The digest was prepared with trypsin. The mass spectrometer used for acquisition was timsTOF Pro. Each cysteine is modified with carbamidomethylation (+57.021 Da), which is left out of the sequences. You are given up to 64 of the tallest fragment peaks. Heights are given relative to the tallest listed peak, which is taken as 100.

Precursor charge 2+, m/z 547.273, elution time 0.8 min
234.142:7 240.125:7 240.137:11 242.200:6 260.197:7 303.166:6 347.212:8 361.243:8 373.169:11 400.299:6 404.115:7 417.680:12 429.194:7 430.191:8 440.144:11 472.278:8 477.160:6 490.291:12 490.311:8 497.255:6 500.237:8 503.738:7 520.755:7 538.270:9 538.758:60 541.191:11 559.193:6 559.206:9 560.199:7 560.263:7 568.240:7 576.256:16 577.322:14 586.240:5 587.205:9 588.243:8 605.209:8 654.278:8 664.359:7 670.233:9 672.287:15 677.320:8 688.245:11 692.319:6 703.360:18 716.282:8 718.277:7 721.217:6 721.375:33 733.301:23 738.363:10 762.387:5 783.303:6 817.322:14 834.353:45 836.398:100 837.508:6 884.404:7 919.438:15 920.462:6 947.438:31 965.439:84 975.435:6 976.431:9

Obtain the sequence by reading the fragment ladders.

The precursor m/z of 547.273 at charge 2+ translates to a neutral mass of 1092.531 Da.

y ions: C-terminus first, starting mass water plus a proton (19.018):
y2 260.197: +241.179 = maybe K + L/I; order not shown
y3 361.243: +101.046 = T
y4 490.291: +129.048 = E
y5 577.322: +87.031 = S
y6 664.359: +87.037 = S
y7 721.375: +57.016 = G
y8 836.398: +115.023 = D
y9 965.439: +129.041 = E
Beyond the last y ion, up to the whole peptide (MH+): 128.10 = K

b ions read from the N-terminal end; the starting point is a proton (1.007):
b ion 373.169: +372.162 = maybe W + W
b ion 430.191: +57.022 = G
b ion 733.301: +303.110 = unidentified residues
b ion 834.353: +101.052 = T
b ion 947.438: +113.085 = L/I
Going from the last b ion to the whole peptide (MH+ minus water): 128.09 = K

The assignment is KEDGSSETLK, and calculation gives its mass as 1092.530 Da. The steps do not tell L from I, so the letters chosen there are not shown by the ladders.

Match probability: 0.99
Fragment annotation:
b2-H2O	240.137
y2	260.197
y3	361.243
b3	373.169
b8++	417.680
b4	430.191
y4-H2O	472.278
y4	490.291
precursor-H2O++	538.270
precursor-NH3++	538.758
y5	577.322
b6-H2O	586.240
y6	664.359
y7-H2O	703.360
b7-NH3	716.282
y7	721.375
b7	733.301
b8-NH3	817.322
b8	834.353
y8	836.398
a9	919.438
b9	947.438
y9	965.439